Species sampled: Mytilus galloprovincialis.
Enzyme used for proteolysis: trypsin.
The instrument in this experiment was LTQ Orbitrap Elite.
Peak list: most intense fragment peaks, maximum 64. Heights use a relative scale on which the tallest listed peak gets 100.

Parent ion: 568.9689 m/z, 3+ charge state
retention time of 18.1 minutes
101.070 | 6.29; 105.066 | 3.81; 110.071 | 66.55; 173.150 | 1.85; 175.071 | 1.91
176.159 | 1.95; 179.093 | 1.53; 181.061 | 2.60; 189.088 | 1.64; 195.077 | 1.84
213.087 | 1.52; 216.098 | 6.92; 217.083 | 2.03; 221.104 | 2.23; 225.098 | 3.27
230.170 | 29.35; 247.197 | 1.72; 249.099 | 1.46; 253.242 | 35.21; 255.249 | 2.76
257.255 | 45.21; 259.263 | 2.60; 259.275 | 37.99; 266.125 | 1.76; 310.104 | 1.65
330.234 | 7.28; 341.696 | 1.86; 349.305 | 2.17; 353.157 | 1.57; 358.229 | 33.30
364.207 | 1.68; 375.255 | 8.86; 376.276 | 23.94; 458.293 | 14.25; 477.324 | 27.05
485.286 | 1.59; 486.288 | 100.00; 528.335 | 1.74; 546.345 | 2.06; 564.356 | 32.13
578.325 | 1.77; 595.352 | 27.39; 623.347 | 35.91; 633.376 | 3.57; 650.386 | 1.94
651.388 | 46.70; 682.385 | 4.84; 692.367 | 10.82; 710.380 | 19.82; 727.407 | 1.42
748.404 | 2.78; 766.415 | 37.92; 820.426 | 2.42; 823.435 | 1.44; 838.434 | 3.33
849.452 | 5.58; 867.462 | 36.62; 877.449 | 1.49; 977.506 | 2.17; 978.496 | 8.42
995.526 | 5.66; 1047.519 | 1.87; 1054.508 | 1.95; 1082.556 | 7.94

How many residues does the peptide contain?
The peptide has 11 residues.

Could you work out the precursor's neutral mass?
1703.885 Da. Working: subtract the proton mass 1.00728 from the m/z, then multiply by 3.

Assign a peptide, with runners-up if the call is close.
(tmt)-QQHSQTDSSTK(tmt) [99%]

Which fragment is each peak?
486.288 b2, 110.071 immonium H, 651.388 y4, 766.415 y5, 867.462 y6, 623.347 b3, 358.229 b1, 564.356 y3, 230.170 tag ion, 595.352 a3, 477.324 y2, 376.276 y1, 710.380 b4, 458.293 a2, 692.367 b4-H2O, 978.496 y7-NH3, 1082.556 y8, 330.234 a1, 216.098 int SQ, 101.070 immonium Q, 995.526 y7, 849.452 y6-H2O, 682.385 a4, 633.376 y4-H2O, 838.434 b5, 225.098 int HS, 748.404 y5-H2O, 820.426 b5-H2O, 977.506 y7-H2O, 546.345 y3-H2O, 217.083 int TD, 1054.508 b7, 175.071 int SS, 266.125 int QH, 189.088 int ST, 353.157 int QHS

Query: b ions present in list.
b1, b2, b3, b4, b5 and b7.

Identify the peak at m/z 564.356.
The ion y3 accounts for m/z 564.356: the last 3 residues (STK), charge 1+.

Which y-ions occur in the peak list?
y1, y2, y3, y4, y5, y6, y7 and y8.

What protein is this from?
ZMYND11 (MGAL_10B028876, A0A8B6BFZ3), residues 468 to 478.